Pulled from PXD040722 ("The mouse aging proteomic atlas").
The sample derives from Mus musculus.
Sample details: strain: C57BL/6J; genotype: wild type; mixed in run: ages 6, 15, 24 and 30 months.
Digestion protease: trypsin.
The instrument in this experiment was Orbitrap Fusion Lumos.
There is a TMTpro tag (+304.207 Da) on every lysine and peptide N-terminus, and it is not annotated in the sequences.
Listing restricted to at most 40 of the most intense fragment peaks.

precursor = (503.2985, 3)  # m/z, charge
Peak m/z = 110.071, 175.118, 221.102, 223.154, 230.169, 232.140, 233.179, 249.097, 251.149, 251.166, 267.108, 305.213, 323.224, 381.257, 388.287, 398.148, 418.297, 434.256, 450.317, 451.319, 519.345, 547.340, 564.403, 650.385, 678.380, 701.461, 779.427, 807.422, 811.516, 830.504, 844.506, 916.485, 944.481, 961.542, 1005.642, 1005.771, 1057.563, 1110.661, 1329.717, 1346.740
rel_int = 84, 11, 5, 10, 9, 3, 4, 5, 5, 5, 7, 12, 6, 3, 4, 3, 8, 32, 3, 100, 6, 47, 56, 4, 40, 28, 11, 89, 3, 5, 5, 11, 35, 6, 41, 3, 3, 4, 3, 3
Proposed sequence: EIMEHIK
Chance of being right: 90%
Not ruled out: ELMEHLK, probability 5%
PTMs: only the fixed ones
Formula: C55[13C]14H116N12[15N]4O18S
Precursor error: +0.8 ppm
Neutral mass: 1506.874 Da
Residues the ladder does not order: none
Assigned peaks for the leading candidate: 451.319 (y1), 564.403 (y2), 701.461 (y3), 830.504 (y4), 961.542 (y5), 434.256 (b1), 547.340 (b2), 678.380 (b3), 807.422 (b4), 944.481 (b5), 1057.563 (b6), 519.345 (a2), 650.385 (a3), 779.427 (a4), 916.485 (a5), 223.154 (HI-CO internal), 249.097 (EH-H2O internal), 251.149 (HI internal), 267.108 (EH internal), 398.148 (MEH internal), 110.071 (imm. H), 305.213 (intact tag)